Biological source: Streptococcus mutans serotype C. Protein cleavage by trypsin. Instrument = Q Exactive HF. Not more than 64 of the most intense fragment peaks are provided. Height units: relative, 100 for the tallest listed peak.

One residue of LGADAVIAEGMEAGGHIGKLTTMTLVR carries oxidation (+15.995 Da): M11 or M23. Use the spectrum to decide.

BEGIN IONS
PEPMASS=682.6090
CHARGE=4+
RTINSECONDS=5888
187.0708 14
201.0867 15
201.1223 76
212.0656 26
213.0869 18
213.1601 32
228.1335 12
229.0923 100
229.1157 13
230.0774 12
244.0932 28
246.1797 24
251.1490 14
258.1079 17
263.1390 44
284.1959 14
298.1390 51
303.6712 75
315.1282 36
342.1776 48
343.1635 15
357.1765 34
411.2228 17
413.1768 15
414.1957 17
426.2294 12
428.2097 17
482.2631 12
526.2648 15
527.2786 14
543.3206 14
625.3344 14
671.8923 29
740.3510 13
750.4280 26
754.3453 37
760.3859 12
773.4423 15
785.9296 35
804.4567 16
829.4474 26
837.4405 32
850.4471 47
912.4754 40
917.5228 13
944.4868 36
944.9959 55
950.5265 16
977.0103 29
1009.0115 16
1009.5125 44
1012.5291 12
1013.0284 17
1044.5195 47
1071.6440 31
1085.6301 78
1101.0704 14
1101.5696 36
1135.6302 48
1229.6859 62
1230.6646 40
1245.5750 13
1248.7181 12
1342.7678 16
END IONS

M23 bears the modification, and the peptide is LGADAVIAEGMEAGGHIGKLTTM[+15.9949]TLVR. Looking at y(15)++ at 785.9296, y(16)++ at 850.4471 and y(10) at 1135.6302, the match is with M23, not with M11.

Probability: 99%
Matched peaks: 244.0932 GAD internal | 258.1079 ADA internal | 284.1959 AVI internal | 315.1282 GADA internal | 357.1765 b(4) | 428.2097 b(5) | 527.2786 b(6) | 740.3510 b(16)++ | 750.4280 y(14)++ | 773.4423 y(7)-CH4SO | 785.9296 y(15)++ | 837.4405 y(7) | 850.4471 y(16)++ | 944.4868 y(18)++ | 944.9959 y(18)++ 13C | 950.5265 y(8) | 977.0103 y(19)-CH4SO++ | 1009.0115 y(19)++ | 1012.5291 y(20)-CH4SO++ | 1013.0284 y(20)-CH4SO++ 13C | 1044.5195 y(20)++ | 1071.6440 y(10)-CH4SO | 1101.0704 y(21)++ | 1101.5696 y(21)++ 13C | 1135.6302 y(10) | 1248.7181 y(11)